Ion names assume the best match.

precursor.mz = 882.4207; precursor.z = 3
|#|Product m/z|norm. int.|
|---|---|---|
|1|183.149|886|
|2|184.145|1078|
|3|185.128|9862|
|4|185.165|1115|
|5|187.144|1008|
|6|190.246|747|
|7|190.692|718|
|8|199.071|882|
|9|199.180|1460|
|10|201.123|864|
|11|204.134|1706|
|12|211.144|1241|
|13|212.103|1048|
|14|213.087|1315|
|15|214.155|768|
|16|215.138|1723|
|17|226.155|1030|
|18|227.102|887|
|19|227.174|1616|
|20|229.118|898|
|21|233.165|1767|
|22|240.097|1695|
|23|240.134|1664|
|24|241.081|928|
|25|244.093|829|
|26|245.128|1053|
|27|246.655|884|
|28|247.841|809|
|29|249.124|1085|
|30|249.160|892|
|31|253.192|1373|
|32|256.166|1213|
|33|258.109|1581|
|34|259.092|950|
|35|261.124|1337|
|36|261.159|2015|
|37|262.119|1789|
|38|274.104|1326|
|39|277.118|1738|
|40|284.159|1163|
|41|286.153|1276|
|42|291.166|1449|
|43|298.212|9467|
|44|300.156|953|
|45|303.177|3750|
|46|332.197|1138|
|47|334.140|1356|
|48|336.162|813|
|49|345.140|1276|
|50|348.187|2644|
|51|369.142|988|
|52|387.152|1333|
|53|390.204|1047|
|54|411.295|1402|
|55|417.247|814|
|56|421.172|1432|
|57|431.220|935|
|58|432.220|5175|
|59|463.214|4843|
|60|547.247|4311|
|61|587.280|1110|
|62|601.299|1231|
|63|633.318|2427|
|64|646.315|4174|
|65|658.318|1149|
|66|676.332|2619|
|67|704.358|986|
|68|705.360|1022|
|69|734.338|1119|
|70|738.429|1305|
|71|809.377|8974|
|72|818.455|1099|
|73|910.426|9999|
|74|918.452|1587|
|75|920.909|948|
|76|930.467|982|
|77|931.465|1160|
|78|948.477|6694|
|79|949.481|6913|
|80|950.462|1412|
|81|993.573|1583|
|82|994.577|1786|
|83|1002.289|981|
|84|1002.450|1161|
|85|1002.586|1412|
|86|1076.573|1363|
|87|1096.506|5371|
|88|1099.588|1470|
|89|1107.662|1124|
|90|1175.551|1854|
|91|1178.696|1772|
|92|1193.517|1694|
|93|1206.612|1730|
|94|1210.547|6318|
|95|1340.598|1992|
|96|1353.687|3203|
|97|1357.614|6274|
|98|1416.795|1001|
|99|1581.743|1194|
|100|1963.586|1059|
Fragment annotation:
y2: 303.177
y3: 432.220
y4: 547.247
y5: 646.315
y6: 809.377
y7: 910.426
y8: 1096.506
y9: 1210.547
y10: 1357.614
b2: 185.128
b3: 256.166
b7: 676.332
b9: 918.452
b11: 1175.551
y2-NH3: 286.153
y9-NH3: 1193.517
y10-NH3: 1340.598
y12-NH3: 1581.743
b7-H2O: 658.318
int. SGE: 274.104
int. GEF: 334.140
int. ASGE: 345.140
int. EEQ-H2O: 369.142
int. EEQ: 387.152
int. EFI: 390.204
int. SGEF: 421.172
Possible sequences:
#1 ALASGEFIEEQIFNWTYVDEQR	firm
Modifications: none | Molecular formula: C120H173N29O39 | Mass error: -1.6 ppm | Share of listed intensity explained: 43% | Backbone bonds with an ion: 14 of 21 | Species: Chlorobaculum tepidum | Observed mass: 2644.240 Da | Stretches of unproven order: A1-L2, S4-F7, I8-E9, E10-Q11, Q21-R22

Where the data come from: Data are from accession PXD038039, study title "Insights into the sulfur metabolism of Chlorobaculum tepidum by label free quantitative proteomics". The sample originates from Chlorobaculum tepidum TLS. Recorded for this sample: material: whole cell lysate; time: 20 hours post incubation. The digestion used trypsin. Fragmented using HCD.